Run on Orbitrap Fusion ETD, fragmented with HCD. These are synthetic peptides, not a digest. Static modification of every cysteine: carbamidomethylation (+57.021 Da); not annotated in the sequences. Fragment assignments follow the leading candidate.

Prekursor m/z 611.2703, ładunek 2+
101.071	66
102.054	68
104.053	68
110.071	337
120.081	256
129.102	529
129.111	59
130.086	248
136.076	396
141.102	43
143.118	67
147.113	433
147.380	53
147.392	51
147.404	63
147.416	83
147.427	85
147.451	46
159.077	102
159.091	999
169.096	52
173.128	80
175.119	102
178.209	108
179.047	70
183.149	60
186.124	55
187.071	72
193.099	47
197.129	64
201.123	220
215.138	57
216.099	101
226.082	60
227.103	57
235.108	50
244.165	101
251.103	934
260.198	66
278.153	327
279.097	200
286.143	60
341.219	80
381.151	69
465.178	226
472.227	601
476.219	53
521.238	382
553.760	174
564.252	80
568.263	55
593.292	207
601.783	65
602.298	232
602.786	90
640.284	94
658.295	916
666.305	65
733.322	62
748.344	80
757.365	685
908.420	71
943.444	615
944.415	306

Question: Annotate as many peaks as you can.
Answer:
159.091,Imm-W
251.103,a2
658.295,y5
757.365,y6
943.444,y7
472.227,y7^2+
129.102,y1-18
147.113,y1
136.076,Imm-Y
521.238,y4
110.071,Imm-H
278.153,y2
130.086,y1-17
465.178,b3
279.097,b2
553.760,y8^2+
640.284,y5-18
564.252,b4
381.151,internal HNE
104.053,Imm-M
102.054,Imm-E

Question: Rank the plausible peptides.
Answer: DYWVHNEMK
Confidence: 99%
Lower-ranked matches: none close